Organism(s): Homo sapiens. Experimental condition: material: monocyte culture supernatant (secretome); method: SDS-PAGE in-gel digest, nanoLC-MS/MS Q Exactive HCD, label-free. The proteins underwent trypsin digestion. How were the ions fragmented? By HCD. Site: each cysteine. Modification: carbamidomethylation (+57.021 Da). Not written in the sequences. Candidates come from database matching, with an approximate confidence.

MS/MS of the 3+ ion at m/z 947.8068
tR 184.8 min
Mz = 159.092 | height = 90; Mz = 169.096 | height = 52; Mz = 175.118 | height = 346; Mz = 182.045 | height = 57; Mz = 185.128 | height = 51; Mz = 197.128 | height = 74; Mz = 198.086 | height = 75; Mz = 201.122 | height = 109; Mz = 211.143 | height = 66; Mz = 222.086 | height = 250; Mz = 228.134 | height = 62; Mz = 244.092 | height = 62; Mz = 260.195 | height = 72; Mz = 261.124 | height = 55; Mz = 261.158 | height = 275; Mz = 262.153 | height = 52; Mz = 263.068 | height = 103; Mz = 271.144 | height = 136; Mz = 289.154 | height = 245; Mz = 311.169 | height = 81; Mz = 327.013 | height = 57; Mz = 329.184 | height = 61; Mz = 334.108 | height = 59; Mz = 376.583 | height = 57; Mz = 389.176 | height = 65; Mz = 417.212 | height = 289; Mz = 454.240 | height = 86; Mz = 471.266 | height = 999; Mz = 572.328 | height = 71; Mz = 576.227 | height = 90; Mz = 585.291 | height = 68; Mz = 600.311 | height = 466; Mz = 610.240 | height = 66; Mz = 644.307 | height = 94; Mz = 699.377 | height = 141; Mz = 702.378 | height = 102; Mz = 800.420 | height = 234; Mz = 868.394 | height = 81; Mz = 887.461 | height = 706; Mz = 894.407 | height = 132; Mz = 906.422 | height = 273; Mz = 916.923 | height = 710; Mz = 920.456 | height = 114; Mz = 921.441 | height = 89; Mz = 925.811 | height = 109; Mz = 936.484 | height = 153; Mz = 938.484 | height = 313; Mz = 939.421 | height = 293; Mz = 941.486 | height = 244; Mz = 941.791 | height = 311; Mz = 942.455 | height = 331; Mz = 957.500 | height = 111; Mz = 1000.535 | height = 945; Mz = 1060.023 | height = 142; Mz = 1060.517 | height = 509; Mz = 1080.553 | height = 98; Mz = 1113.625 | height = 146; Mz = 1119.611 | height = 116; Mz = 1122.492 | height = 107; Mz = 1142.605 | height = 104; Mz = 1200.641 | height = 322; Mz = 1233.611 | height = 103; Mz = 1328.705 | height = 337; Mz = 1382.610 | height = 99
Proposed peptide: [Acetyl]-VFQSSANYAENFIQSIISTVEPAQR
ID confidence: 99%
Chemical formula: C126H193N33O42 | Precursor error: +0.2 ppm | Cleavages seen: 13 of 24 | Taxon: Homo sapiens | Precursor neutral mass: 2840.399 Da
Fragment annotation: int PA = 169.096, y1 = 175.118, int SI = 201.122, int EN = 244.092, a2 = 261.158, b2-H2O = 271.144, b2 = 289.154, int IQS-H2O = 311.169, int IQS = 329.184, b3 = 417.212, y4-NH3 = 454.240, y4 = 471.266, y5 = 600.311, b6-H2O = 644.307, y6 = 699.377, y7 = 800.420, y8 = 887.461, b8 = 939.421, precursor-H2O+++ = 941.791, y9 = 1000.535, y10 = 1113.625, b10-NH3 = 1122.492, y11 = 1200.641, y12 = 1328.705, b12-H2O = 1382.610